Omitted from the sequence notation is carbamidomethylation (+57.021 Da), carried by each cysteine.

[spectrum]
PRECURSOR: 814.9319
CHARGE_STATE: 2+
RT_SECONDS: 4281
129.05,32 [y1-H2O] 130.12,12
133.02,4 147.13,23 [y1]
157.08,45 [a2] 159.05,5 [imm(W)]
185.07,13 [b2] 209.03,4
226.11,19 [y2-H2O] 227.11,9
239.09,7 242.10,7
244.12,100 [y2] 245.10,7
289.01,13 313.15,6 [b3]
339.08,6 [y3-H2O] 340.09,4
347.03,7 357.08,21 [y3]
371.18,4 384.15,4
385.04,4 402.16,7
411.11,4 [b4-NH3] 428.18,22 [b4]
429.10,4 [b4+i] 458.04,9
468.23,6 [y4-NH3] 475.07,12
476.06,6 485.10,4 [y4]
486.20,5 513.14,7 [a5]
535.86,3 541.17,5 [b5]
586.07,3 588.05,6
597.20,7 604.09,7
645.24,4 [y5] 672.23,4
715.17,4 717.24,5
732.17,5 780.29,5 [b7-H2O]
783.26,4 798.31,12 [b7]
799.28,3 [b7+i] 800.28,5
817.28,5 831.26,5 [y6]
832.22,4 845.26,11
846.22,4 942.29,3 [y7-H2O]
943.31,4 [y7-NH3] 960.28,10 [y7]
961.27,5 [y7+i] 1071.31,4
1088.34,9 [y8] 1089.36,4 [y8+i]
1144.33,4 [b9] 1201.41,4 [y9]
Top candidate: AIQDLKEWCQIPK
Conf.: almost certain, 99%
PTMs: only the fixed ones; Elemental formula: C73H117N19O21S; Precursor error: +6.2 ppm; Share of listed intensity explained: 66%; Bond coverage: 11 of 12; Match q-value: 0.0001; Protein match: Uncharacterized protein ORF71 (ORF71, F1D193); Protein positions: 2-14; Order taken from the database: A1-I2

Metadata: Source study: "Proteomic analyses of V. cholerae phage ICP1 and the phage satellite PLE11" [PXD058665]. Species in the dataset: Vibrio cholerae O1 biovar El Tor str. N16961 and Vibrio phage ICP1_2006_E. Sample conditions: strain: ICP1_2006_Dha_E deltaCRISPR deltacas2-3; material: purified ICP1 virions; genotype: PLE-negative host; treatment: infection with ICP1_2006_Dha_E deltaCRISPR deltacas2-3 at MOI 2.5. Digestion: trypsin. MS instrument: Orbitrap Fusion Lumos | fragmentation: HCD. Fragment tolerance: 0.5 m/z.